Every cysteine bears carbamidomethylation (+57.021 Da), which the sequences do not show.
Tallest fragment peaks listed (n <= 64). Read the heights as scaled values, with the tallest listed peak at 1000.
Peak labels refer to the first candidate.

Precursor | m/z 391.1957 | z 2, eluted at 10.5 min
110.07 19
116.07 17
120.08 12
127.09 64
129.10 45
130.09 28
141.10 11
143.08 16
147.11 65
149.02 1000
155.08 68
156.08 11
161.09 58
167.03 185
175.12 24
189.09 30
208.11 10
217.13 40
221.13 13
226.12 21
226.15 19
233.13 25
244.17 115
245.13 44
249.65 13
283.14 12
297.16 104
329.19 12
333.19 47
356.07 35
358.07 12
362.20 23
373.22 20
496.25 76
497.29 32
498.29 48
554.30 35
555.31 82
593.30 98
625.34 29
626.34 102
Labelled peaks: 175.12 y1+ +R, 333.19 y3+ +GT, 496.25 y4+ +Y, 593.30 y5+ +P, 297.16 y5++, 189.09 b2+ +TS, 161.09 a2+
Peptide call: TSPYGTR (very likely, 95%)
Modified residues: none | Chemical formula: C33H52N10O12 | Theoretical neutral mass: 780.3766 Da | Share of listed intensity explained: 16% | Backbone bonds with an ion: 4 of 6 | Protein's organism: Phaffia rhodozyma | Neutral mass: 780.377 Da | Residues whose order the peaks leave open: T1-S2, G5-T6

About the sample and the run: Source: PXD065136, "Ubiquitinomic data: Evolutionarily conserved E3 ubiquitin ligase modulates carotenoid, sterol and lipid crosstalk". Sample source (organism): Phaffia rhodozyma. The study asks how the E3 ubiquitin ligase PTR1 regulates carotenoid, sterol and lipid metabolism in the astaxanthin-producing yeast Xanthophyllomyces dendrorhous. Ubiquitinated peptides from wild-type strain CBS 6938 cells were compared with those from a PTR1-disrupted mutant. Sample conditions: strain: CBS 6938; material: cells; time: 12 h culture; extract: K-ε-GG ubiquitin remnant peptide enrichment. Enzyme: trypsin. The mass spectrometer used was Q Exactive HF-X, with HCD as the fragmentation method.